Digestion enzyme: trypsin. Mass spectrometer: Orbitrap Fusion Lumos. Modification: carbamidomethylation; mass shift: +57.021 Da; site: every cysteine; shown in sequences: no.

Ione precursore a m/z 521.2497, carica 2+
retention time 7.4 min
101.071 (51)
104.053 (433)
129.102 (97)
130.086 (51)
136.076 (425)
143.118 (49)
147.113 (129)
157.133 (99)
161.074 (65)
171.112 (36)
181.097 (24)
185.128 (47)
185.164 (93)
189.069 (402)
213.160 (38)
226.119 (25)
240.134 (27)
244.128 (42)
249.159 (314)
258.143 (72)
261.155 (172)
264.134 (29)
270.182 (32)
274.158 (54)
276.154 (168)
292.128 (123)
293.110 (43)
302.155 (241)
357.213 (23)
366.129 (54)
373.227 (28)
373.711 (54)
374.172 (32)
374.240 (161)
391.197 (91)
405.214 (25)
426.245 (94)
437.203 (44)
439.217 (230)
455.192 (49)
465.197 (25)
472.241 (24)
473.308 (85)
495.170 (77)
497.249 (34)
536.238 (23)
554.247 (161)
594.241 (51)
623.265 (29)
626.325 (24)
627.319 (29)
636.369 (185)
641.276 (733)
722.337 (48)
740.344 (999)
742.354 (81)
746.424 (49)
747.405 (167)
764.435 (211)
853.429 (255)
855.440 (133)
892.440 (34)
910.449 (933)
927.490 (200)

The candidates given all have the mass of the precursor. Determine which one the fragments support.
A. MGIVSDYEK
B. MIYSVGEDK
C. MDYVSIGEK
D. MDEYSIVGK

A fits best. The number of matched b and y ions is 10 for A, 2 for B, 3 for C and 2 for D.

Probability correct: 0.99
Peak labels: 740.344 = y6 | 910.449 = y8 | 641.276 = y5 | 104.053 = immonium M | 136.076 = immonium Y | 189.069 = b2 | 853.429 = y7 | 302.155 = b3 | 439.217 = y3 | 276.154 = y2 | 554.247 = y4 | 147.113 = y1 | 129.102 = y1-H2O | 185.164 = internal-IV-CO | 495.170 = internal-SDYE | 258.143 = y2-H2O | 161.074 = a2 | 274.158 = a3 | 366.129 = internal-SDY | 130.086 = y1-NH3 | 143.118 = internal-GI-CO | 722.337 = y6-H2O | 293.110 = internal-YE | 213.160 = internal-IV | 171.112 = internal-GI | 892.440 = y8-H2O | 270.182 = internal-GIV | 623.265 = y5-H2O | 465.197 = internal-VSDY | 357.213 = internal-GIVS | 536.238 = y4-H2O